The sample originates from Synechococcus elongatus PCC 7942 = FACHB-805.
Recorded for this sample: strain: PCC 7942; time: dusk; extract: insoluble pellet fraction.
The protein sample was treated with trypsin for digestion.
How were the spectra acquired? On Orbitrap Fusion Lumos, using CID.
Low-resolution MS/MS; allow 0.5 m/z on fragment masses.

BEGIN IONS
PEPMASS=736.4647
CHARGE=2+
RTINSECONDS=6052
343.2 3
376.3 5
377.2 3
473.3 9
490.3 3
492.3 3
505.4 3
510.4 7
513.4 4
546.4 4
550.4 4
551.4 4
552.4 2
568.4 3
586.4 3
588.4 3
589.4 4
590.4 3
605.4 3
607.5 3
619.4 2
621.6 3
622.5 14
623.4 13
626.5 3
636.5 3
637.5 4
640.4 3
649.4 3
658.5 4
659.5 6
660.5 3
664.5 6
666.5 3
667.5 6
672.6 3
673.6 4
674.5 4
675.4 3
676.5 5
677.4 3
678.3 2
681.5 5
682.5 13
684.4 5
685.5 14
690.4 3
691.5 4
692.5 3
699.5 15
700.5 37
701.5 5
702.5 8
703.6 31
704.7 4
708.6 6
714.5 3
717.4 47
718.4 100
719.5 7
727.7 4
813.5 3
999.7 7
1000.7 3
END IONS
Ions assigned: y1 = 376.3; y3 = 546.4; y4 = 659.5; y8 = 999.7; b3 = 473.3; b6 = 714.5; b7 = 813.5; b4-H2O = 568.4; y4 iso1 = 660.5; y8 iso1 = 1000.7
Top hit: [TMT6plex]-AGDLGAVLGLK[TMT6plex] [90%]
Chemical formula: C61[13C]8H120N14[15N]2O18 | Calculated monoisotopic mass: 1470.9176 Da | Matched intensity: 9% | Cleavages seen: 5 of 10 | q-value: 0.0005 | Precursor neutral mass: 1470.915 Da | Order not fixed by the main ion series: A1-D3, L4-A6, G9-L10